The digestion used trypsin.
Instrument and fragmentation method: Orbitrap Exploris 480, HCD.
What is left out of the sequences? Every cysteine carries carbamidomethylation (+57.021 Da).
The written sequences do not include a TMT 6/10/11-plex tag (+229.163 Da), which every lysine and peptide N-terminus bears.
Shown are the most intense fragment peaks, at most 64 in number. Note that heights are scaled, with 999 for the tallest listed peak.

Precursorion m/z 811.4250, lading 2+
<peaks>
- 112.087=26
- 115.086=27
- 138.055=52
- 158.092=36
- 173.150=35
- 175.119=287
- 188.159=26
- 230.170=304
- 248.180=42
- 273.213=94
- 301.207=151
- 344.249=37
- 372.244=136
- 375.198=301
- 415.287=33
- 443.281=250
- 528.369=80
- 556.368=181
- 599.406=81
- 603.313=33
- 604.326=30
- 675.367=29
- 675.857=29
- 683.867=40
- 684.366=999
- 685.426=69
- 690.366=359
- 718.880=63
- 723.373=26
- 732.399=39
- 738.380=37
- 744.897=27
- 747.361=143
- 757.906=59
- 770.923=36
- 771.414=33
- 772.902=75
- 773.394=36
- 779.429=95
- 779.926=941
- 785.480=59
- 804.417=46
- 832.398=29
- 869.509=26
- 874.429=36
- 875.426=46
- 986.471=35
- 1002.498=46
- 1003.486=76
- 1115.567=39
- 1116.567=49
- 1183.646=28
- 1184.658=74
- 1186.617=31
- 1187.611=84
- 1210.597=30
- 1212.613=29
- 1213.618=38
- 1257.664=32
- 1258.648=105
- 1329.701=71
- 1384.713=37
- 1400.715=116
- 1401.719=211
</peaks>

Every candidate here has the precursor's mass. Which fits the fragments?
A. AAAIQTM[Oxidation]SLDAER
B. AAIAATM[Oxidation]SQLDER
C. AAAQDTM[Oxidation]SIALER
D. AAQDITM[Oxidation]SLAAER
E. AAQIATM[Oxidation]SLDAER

The answer is A, AAAIQTM[Oxidation]SLDAER. Matched b and y ions by option: 8 for A, 5 for B, 4 for C, 4 for D and 6 for E.

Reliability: 0.99
Peak assignments: 112.087 imm R-NH3; 158.092 y1-NH3; 175.119 y1; 230.170 whole tag; 273.213 a1; 301.207 b1; 344.249 a2; 372.244 b2; 375.198 y3; 415.287 a3; 443.281 b3; 528.369 a4; 556.368 b4; 603.313 y5; 779.429 precursor-CH4SO++; 785.480 b6; 874.429 y8-CH4SO; 1115.567 y10-CH4SO; 1116.567 y10-CH4SO M+1; 1183.646 b10-CH4SO